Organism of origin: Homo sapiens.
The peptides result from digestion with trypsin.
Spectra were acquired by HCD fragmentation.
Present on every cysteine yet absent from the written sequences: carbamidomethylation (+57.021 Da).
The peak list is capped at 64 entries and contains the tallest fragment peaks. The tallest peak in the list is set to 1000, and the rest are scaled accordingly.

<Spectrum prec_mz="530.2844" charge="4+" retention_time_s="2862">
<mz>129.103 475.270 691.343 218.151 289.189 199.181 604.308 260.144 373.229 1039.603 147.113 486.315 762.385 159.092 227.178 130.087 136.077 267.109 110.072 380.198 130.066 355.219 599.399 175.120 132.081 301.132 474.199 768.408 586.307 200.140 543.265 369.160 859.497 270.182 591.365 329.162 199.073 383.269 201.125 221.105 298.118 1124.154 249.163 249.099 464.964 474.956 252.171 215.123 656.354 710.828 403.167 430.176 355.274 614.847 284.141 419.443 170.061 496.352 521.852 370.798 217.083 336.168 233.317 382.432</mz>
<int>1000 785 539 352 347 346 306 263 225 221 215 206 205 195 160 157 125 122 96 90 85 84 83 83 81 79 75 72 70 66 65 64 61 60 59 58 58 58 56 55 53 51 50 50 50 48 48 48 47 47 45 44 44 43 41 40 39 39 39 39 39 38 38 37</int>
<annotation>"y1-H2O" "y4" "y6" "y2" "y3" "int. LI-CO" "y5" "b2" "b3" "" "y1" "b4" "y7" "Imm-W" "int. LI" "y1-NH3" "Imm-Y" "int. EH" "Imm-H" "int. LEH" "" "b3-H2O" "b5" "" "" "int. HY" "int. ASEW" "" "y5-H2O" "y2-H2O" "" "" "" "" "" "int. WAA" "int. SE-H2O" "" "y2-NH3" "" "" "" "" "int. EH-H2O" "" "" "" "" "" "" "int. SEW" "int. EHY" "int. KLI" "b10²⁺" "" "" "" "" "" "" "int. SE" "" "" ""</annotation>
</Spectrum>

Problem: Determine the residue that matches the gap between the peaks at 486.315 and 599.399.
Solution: Gap 113.084: leucine or isoleucine (L/I), residue mass 113.084.

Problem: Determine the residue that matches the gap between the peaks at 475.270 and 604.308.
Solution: The gap amounts to 129.038; the matching residue is glutamate (E) at residue mass 129.043.

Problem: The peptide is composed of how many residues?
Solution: Number of residues: 18.

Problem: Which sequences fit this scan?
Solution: MKLIILEHYSQASEWAAK (confident, 99%)